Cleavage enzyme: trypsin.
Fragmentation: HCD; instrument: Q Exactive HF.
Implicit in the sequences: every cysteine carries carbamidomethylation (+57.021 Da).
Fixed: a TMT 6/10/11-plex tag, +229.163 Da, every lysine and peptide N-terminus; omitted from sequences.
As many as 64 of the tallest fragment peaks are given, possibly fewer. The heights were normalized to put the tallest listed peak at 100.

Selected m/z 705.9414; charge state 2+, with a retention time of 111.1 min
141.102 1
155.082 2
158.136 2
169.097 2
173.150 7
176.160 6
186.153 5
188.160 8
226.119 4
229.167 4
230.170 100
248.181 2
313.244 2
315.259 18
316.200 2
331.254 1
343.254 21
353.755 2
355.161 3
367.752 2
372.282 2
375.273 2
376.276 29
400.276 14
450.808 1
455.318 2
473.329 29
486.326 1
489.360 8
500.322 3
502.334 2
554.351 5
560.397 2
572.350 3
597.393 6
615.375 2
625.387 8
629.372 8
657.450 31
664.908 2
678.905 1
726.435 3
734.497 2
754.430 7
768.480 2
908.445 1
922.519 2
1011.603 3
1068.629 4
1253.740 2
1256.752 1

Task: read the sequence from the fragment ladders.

The neutral mass of the precursor (m/z 705.9414, 2+) is 1409.868 Da.

y series, C-terminal end first, starting from the mass of water plus a proton (19.018):
y1 376.276: +357.258 = K(+229.16)
y2 489.360: +113.084 = L/I
y3 560.397: +71.037 = A
y4 657.450: +97.053 = P
y? 1011.603: +354.153 = a gap (residues unknown)
y? 1068.629: +57.026 = G
Last y ion to MH+: 342.25 = L/I with the terminal +229.16

Stepping through the b ions from the N-terminus, beginning from a proton (1.007):
b1 343.254: +342.247 = L/I with the terminal +229.16
b2 400.276: +57.022 = G
b4 554.351: +154.075 = possibly G + P (order not shown)
b5 625.387: +71.036 = A
b6 754.430: +129.043 = E
b8 922.519: +168.089 = possibly A + P (order not shown)
From: last b ion; to: whole peptide (MH+ - H2O); difference: 470.35 = possibly K(+229.16) + L/I (order not shown)

Reading, N- to C-terminus: LG{154.075}AEPALK (unresolved stretches are given as masses). Each L may be isoleucine.

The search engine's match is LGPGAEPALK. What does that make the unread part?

PG weighs 154.074, for the gap of 154.075.
The whole peptide comes to 1409.865 Da, against 1409.868 measured.

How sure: 0.99
Ion assignments:
ion	m/z
internal PA-CO	141.102
internal GP	155.082
internal PA	169.097
internal PGA	226.119
whole tag	230.170
a1	315.259
b1	343.254
internal PGAE	355.161
a2	372.282
y1	376.276
b2	400.276
y2	489.360
b4	554.351
y3	560.397
a5	597.393
b5	625.387
y4	657.450
a6	726.435
b6	754.430
y5-H2O	768.480
b8	922.519
y8	1011.603
y9	1068.629